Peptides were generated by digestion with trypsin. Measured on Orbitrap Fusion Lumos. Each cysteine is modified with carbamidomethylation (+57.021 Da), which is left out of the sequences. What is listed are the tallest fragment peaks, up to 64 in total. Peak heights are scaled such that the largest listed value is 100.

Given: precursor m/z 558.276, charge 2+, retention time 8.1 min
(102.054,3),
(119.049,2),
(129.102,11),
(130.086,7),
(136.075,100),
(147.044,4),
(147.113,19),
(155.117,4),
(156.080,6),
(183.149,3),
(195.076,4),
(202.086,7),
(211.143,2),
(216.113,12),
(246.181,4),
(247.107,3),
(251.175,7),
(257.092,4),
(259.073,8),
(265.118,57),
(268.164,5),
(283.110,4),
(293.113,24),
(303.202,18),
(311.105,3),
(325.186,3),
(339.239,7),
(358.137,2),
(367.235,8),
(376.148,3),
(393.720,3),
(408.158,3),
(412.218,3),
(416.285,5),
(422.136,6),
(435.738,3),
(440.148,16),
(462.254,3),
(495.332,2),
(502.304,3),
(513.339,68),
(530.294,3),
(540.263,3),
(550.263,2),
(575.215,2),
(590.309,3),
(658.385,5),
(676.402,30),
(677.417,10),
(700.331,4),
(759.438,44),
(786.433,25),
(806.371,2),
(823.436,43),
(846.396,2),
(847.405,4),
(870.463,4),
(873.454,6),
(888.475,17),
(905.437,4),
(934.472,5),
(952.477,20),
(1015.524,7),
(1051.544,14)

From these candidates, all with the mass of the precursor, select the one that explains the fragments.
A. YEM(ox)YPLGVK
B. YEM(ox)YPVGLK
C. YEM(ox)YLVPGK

A. Matched b and y ions by option: 11 for A, 9 for B and 8 for C.

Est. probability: 0.99
Peak assignments:
| m/z | ion |
|---|---|
| 102.054 | E immonium |
| 129.102 | y1-H2O |
| 130.086 | y1-NH3 |
| 136.075 | Y immonium |
| 147.113 | y1 |
| 183.149 | internal PL-CO |
| 211.143 | internal PL |
| 246.181 | y2 |
| 265.118 | a2 |
| 268.164 | internal PLG |
| 283.110 | internal M(ox)Y-CO |
| 293.113 | b2 |
| 303.202 | y3 |
| 311.105 | internal M(ox)Y |
| 367.235 | internal PLGV |
| 376.148 | b3-CH4SO |
| 408.158 | internal M(ox)YP |
| 412.218 | y7^2+ |
| 416.285 | y4 |
| 422.136 | b3-H2O |
| 440.148 | b3 |
| 513.339 | y5 |
| 676.402 | y6 |
| 759.438 | y7-CH4SO |
| 806.371 | b7-CH4SO |
| 823.436 | y7 |
| 888.475 | y8-CH4SO |
| 905.437 | b8-CH4SO |
| 934.472 | y8-H2O |
| 952.477 | y8 |